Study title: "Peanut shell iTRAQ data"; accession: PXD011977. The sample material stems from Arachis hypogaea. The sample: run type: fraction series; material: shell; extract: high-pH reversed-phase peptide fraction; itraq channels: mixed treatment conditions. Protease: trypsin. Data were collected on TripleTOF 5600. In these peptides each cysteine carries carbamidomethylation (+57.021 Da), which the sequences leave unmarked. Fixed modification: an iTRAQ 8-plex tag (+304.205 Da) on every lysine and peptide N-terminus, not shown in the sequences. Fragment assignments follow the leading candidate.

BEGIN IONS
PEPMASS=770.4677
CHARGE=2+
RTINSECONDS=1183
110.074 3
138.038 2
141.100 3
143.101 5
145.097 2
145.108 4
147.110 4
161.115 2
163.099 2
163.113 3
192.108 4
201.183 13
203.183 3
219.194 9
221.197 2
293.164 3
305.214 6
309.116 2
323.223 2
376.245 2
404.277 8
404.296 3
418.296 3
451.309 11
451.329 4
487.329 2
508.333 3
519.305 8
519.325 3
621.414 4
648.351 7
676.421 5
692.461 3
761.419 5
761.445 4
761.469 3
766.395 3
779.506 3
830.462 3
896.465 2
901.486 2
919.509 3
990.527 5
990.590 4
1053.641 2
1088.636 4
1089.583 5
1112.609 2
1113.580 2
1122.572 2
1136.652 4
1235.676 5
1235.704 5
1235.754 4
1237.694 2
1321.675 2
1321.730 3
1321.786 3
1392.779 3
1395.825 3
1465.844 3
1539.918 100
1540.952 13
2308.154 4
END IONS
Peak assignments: y1 = 451.309 | y3 = 621.414 | y4 = 692.461 | y5 = 779.506 | y8 = 1136.652 | b1 = 404.277 | b2 = 519.305 | b3 = 648.351 | b4 = 761.445 | b6 = 919.509 | b7 = 990.527 | b5-H2O = 830.462 | b6-H2O = 901.486 | precursor-H2O^2 = 761.469 | precursor = 1539.918 | whole tag = 305.214
Leading candidate: VDEISAAVK (firm)
Mods: only the fixed ones
Error: +5.1 ppm
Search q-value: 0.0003
Measured neutral mass: 1538.921 Da